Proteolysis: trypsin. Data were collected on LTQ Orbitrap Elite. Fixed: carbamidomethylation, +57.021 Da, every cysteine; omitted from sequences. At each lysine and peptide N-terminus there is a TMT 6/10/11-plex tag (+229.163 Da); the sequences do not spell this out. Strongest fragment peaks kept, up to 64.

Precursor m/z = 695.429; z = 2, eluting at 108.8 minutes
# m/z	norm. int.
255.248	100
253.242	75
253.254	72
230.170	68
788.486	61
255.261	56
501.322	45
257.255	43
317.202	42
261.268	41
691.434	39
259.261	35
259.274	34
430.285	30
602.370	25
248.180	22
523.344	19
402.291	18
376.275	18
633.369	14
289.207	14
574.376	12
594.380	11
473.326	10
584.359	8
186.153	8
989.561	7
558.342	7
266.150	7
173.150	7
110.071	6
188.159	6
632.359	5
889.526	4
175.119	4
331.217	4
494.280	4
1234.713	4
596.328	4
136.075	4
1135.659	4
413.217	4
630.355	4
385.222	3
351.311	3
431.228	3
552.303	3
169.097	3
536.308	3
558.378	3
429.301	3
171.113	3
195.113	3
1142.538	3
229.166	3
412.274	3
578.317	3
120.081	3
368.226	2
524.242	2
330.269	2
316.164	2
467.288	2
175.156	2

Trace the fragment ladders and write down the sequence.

Since the precursor at m/z 695.429 has charge 2+, its neutral mass is 1388.843 Da.

y series, reading in from the C-terminus, initial value water plus a proton (19.018):
y1 376.275: +357.257 = K(+229.16)
y2 523.344: +147.069 = F
y3 594.380: +71.036 = A
y4 691.434: +97.054 = P
y5 788.486: +97.052 = P
y6 889.526: +101.040 = T
Going from the last y ion to the whole peptide (MH+): 500.32 = an unassigned stretch

From a start of one proton (1.007), the b ions read from the N-terminal end:
b1 317.202: +316.195 = S with the terminal +229.16
b2 430.285: +113.083 = L/I
b3 501.322: +71.037 = A
b4 602.370: +101.048 = T

The matching sequence is SIATPPAFK, which has a calculated mass of 1388.843 Da. The mass differences alone cannot distinguish L from I.

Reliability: 0.99
Fragment annotation: imm. F at 120.081, cleaved tag at 230.170, int PPA at 266.150, a1 at 289.207, int PAF at 316.164, b1 at 317.202, y1 at 376.275, a2 at 402.291, b2-H2O at 412.274, int PPAF at 413.217, b2 at 430.285, a3 at 473.326, b3 at 501.322, y2 at 523.344, a4 at 574.376, b4-H2O at 584.359, y3 at 594.380, b4 at 602.370, y4 at 691.434, y5 at 788.486, y6 at 889.526